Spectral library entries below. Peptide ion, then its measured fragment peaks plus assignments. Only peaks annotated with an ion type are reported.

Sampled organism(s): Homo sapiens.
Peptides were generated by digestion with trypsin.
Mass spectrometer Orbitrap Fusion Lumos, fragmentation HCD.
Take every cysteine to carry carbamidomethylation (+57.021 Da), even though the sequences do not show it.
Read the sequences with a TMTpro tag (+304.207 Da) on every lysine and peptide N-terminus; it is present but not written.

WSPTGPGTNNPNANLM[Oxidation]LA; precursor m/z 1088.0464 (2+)
212.103 <160> GPG internal, 283.140 <128> PNA internal, 299.171 <57> ANL internal, 305.214 <101> whole tag
350.174 <195> y3, 375.169 <176> NLM[Oxidation] internal, 397.183 <285> NPNA internal, 463.299 <191> a1
484.214 <55> PGTNN internal, 491.294 <545> b1, 510.267 <223> PNANL internal, 578.326 <876> b2
657.303 <67> PNANLM[Oxidation] internal, 748.431 <77> a4, 776.426 <501> b4, 795.440 <66> y8-CH4SO
833.448 <528> b5, 859.433 <167> y8, 987.520 <138> b7, 1056.048 <65> p-CH4SO^2+
1202.612 <325> b9, 1288.660 <132> a10, 1298.645 <108> b10-H2O, 1299.630 <248> b10-NH3
1316.654 <999> b10, 1527.749 <99> b12, 1598.785 <84> b13
Conf.: 0.99

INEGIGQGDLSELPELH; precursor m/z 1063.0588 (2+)
110.071 <310> H immonium, 156.077 <999> y1, 269.161 <548> y2, 418.299 <425> b1
495.256 <976> y4, 532.342 <179> b2, 661.385 <285> b3, 718.406 <254> b4
803.496 <160> a5, 831.489 <647> b5, 1016.570 <197> b7, 1188.617 <291> b9
1517.778 <273> b12, 1518.777 <408> b12 iso1, 1630.859 <174> b13, 1631.863 <291> b13 iso1
Conf.: 0.99

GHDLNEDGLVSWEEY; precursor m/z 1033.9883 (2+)
136.076 <37> Y immonium, 159.091 <115> W immonium, 182.081 <90> y1, 246.123 <63> SW-CO internal
259.092 <69> EE internal, 274.118 <160> SW internal, 293.113 <84> y2-H2O, 305.213 <43> whole tag
316.130 <30> WE internal, 403.161 <71> SWE internal, 499.295 <74> b2, 532.204 <33> SWEE internal
534.257 <48> b7-H2O^2+, 543.263 <152> b7^2+, 562.769 <70> b8-H2O^2+, 563.261 <70> b8-NH3^2+
571.773 <999> b8^2+, 614.320 <336> b3, 619.310 <29> b9-H2O^2+, 619.809 <30> b9-H2O^2+ iso1
628.315 <243> b9^2+, 677.849 <62> b10^2+, 712.360 <208> b11-H2O^2+, 721.366 <37> b11^2+
727.406 <128> b4, 841.448 <93> b5, 970.491 <94> b6, 1085.516 <135> b7
1142.538 <137> b8, 1227.628 <89> a9, 1255.622 <279> b9, 1326.698 <30> a10
1354.693 <120> b10, 1423.715 <81> b11-H2O, 1441.722 <28> b11
Conf.: 0.99

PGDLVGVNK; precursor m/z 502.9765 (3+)
283.185 <40> y2^2+, 305.214 <200> whole tag, 451.320 <300> y1, 459.289 <42> b2
548.336 <92> y2-NH3, 565.363 <670> y2, 574.315 <999> b3, 659.405 <70> a4
664.432 <66> y3, 687.400 <813> b4, 704.426 <43> y4-NH3, 721.453 <252> y4
786.468 <137> b5, 843.488 <400> b6, 844.486 <403> b6 iso1
Conf.: 0.99